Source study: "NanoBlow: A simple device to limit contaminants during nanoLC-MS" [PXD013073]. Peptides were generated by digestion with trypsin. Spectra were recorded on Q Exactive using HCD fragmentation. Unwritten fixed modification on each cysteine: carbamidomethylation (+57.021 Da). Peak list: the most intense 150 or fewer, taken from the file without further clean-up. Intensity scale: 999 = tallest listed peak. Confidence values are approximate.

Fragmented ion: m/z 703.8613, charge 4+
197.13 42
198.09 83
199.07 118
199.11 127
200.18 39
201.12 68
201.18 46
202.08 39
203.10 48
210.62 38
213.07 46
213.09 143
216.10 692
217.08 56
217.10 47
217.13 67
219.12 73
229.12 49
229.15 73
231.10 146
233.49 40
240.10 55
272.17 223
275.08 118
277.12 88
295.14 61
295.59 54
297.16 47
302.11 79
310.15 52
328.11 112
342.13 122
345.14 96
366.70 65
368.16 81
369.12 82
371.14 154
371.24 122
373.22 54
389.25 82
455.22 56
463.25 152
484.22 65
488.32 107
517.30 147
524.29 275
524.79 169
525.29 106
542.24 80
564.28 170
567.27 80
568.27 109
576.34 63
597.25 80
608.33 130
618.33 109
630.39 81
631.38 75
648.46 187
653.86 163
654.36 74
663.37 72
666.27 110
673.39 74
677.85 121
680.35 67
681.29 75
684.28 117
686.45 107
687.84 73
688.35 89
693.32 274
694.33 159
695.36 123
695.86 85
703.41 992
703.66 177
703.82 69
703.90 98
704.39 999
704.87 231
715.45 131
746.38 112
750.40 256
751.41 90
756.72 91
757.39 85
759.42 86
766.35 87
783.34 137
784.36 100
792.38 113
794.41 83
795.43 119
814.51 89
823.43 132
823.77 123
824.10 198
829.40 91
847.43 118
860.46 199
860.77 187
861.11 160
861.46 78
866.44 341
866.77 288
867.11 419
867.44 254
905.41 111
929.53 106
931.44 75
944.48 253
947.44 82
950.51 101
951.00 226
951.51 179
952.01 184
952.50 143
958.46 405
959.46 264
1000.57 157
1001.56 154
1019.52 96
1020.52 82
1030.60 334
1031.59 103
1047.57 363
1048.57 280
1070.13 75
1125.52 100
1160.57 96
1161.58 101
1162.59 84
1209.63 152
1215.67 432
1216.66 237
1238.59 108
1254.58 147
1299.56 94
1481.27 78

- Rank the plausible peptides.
  SQESLTEHPSEMLKPAPSISSISQTK
ID confidence: 99%
Runners-up: none in contention

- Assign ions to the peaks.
  b2-H2O 198.09 | b2-NH3 199.07 | b2 216.10 | b2 M+1 217.10 | b3-NH3 328.11 | b3 345.14 | y7-H2O++ 366.70 | int. TEH 368.16 | int. MLK 373.22 | y4 463.25 | y10++ 524.29 | y10++ M+1 524.79 | y10++ M+2 525.29 | y5 576.34 | y12++ 608.33 | y6 663.37 | b19+++ 688.35 | y7 750.40 | y7 M+1 751.41 | y21+++ 756.72 | y22+++ 794.41 | y23+++ 823.43 | y24+++ 866.44 | y24+++ M+1 866.77 | y24+++ M+2 867.11 | y24+++ M+3 867.44 | y9 950.51 | y18++ 951.00 | y18++ M+1 951.51 | y18++ M+2 952.01 | y18++ M+3 952.50 | y19++ 1019.52 | y10 1047.57 | y10 M+1 1048.57 | y12 1215.67

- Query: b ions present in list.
  b2, b3 and b19.